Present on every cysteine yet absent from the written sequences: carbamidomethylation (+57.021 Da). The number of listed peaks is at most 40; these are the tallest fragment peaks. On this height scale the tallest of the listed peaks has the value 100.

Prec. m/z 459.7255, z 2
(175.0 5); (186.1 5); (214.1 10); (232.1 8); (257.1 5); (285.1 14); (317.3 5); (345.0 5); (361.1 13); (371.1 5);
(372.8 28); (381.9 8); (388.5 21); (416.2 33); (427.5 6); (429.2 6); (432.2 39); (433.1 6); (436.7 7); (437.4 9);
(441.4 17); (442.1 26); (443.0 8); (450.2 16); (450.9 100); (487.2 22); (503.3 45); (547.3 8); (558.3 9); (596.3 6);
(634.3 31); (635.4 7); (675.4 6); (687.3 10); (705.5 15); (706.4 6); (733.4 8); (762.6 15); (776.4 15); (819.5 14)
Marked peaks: 175.0 y1, 232.1 y2, 361.1 y3, 432.2 y4, 503.3 y5, 634.3 y6, 705.5 y7, 776.4 y8, 214.1 b3, 285.1 b4, 416.2 b5, 487.2 b6, 558.3 b7, 687.3 b8, 186.1 a3, 257.1 a4, 450.9 p-H2O^2, 433.1 y4 iso1, 635.4 y6 iso1, 706.4 y7 iso1
Candidate: AAAAMAAEGR 99%
Mods: none
Molecular formula: C36H63N13O13S
Theoretical neutral mass: 917.4389 Da
Mass error: -2.7 ppm
Explained intensity: 64%
Bond coverage: 8 of 9
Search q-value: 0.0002
Organism: Myxococcus xanthus

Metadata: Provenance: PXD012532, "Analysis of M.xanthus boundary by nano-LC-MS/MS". Sample: Myxococcus xanthus DK 1622. Sample details: strain: DK1622; material: colony cells from interaction zone; medium: CTT agar (1.5%); pairing: wild type with wild type (non-boundary); genotype: wild type. Proteolysis: trypsin. Instrument used: LTQ Orbitrap Velos. Fragmentation used: CID. The fragment scans are low resolution (about ±0.5 m/z).